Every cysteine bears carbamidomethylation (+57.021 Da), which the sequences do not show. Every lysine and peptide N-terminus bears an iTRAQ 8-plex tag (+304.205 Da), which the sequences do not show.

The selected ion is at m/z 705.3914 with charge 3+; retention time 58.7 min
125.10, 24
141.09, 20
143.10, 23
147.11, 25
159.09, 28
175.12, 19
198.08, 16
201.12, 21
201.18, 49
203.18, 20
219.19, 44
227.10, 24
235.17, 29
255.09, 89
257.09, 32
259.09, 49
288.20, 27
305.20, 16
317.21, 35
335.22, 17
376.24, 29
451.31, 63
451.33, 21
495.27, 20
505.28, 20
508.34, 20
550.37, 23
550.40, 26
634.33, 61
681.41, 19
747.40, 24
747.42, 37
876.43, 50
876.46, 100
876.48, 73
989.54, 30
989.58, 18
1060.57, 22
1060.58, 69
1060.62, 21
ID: AEELEIALMEMVK
Certainty: 99%
Also possible: none found
Molecular formula: C79[13C]14H160N20[15N]2O28S2
Calculated mass: 2113.1624 Da
Mass error: -4.8 ppm
Matched intensity: 31%
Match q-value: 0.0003
Observed mass: 2113.152 Da
Identified fragments: 376.24 b1, 451.31 y1, 550.40 y2, 634.33 b3, 747.42 b4, 876.46 b5, 989.54 b6, 1060.58 b7

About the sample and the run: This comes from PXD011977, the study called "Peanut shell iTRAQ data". Organism: Arachis hypogaea. Experimental condition: run type: fraction series; material: shell; extract: high-pH reversed-phase peptide fraction; itraq channels: mixed treatment conditions. Protein cleavage by trypsin. Instrument: TripleTOF 5600.